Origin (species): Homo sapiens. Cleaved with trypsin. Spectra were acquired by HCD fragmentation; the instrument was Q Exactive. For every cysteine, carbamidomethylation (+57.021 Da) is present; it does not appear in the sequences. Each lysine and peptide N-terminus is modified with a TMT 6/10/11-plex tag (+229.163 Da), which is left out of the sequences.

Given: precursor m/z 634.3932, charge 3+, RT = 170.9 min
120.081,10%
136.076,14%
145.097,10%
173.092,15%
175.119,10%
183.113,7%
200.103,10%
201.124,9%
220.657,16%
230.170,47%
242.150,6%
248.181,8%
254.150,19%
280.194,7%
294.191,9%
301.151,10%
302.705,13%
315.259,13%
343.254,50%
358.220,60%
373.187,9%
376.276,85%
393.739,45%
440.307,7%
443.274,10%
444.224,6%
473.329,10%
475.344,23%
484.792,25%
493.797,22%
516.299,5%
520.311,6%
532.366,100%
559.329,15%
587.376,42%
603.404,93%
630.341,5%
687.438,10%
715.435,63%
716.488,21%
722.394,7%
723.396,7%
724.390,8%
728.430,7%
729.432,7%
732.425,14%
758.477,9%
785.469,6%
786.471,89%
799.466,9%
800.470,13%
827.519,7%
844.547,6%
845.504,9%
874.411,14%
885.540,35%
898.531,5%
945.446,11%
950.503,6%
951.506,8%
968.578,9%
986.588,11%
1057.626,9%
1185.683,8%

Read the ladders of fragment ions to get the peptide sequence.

For the precursor at m/z 634.3932 in charge state 3+, the neutral mass is 1900.158 Da.

Here is the y series, read from the C-terminus and starting from water plus a proton (19.018):
y1 376.276: +357.258 = K(+229.16)
y2 475.344: +99.068 = V
y3 532.366: +57.022 = G
y4 603.404: +71.038 = A
y5 716.488: +113.084 = L/I
y6 844.547: +128.059 = Q
Interval from the last y ion to the full peptide (MH+): 1056.62 = a gap, not read here

Beginning at a proton (1.007), read the b ions from the N-terminus:
b1 343.254: +342.247 = L/I with the terminal +229.16
b2 440.307: +97.053 = P
b3 587.376: +147.069 = F
b4 715.435: +128.059 = Q
b5 786.471: +71.036 = A
b6 885.540: +99.069 = V
b7 986.588: +101.048 = T
b8 1057.626: +71.038 = A
b9 1185.683: +128.057 = Q

LPFQAVTAQLAGVK, calculated mass 1900.155 Da, is the peptide that was matched. These steps cannot tell L from I.

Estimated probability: 99%
Annotated peaks: 376.276: y1; 475.344: y2; 532.366: y3; 603.404: y4; 716.488: y5; 844.547: y6; 520.311: y13^3+; 343.254: b1; 440.307: b2; 587.376: b3; 715.435: b4; 786.471: b5; 885.540: b6; 986.588: b7; 1057.626: b8; 1185.683: b9; 827.519: y6-NH3; 968.578: b7-H2O; 315.259: a1; 687.438: a4; 758.477: a5; 145.097: TA-CO internal; 173.092: TA internal; 183.113: VT-H2O internal; 200.103: QA internal; 201.124: VT internal; 242.150: QL internal; 301.151: TAQ internal; 373.187: PFQ internal; 444.224: PFQA internal; 120.081: imm F; 230.170: cleaved tag
Probably co-isolated: GAGTNEDALIEILTTR [z=3] - 175.119: y1; 516.299: b4; 630.341: b5; 732.425: y6; 845.504: y7; 874.411: b7; 945.446: b8